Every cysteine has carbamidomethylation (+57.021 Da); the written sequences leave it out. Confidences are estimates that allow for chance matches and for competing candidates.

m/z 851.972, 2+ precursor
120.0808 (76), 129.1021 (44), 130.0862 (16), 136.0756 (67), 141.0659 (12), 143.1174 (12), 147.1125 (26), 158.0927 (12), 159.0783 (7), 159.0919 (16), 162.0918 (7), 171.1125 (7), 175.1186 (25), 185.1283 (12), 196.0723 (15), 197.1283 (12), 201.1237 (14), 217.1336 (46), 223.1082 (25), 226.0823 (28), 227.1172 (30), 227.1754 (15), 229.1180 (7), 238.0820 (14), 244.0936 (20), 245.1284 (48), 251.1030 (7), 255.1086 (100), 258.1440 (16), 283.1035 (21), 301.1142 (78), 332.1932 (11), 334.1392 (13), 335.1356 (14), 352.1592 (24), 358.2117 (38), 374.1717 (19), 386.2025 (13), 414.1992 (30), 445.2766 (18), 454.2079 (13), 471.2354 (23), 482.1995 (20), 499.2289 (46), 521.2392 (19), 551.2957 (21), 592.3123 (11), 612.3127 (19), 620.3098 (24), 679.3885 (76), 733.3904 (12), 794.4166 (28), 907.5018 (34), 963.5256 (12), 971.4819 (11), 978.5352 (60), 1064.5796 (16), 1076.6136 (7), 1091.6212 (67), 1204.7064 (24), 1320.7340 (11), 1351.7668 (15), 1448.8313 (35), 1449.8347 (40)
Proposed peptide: [+26.0157]-NNPFLLALDAFTGRK
Confidence: good, 85%
Close rivals: other [speculative, 15%]
Mods: an acetaldehyde adduct on the N-terminus; Calculated mass: 1701.9202 Da; Intensity explained: 63%; Cleavages seen: 10 of 14; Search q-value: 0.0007; Measured neutral mass: 1701.929 Da; Residues the ladder does not order: A10-R14
Fragment ions: y1 +K at 147.1125; y6 at 679.3885; y7 +D at 794.4166; y8 +L at 907.5018; y9 +A at 978.5352; y10 +L at 1091.6212; y11 +L at 1204.7064; y12 +F at 1351.7668; y13 +P at 1448.8313; b1 +[+26.0157]-N at 141.0659; b2 +N at 255.1086; b3 +P at 352.1592; b4 +F at 499.2289; b5 +L at 612.3127; y1-H2O at 129.1021; y1-NH3 at 130.0862; b2-NH3 at 238.0820; b3-NH3 at 335.1356; b4-NH3 at 482.1995; a2 at 227.1172; a4 at 471.2354; int TG at 159.0783; int LA at 185.1283; int LD-CO at 201.1237; int PF-CO at 217.1336; int LL at 227.1754; int LD at 229.1180; int PF at 245.1284; int DAF at 334.1392; int PFL at 358.2117; F immonium at 120.0808; y13 M+1 at 1449.8347

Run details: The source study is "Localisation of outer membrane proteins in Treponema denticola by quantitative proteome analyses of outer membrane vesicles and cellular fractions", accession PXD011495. The sample material stems from Treponema denticola ATCC 35405. Conditions of this sample: strain: ATCC 35405. Proteins were proteolysed with trypsin. Acquired on Q Exactive.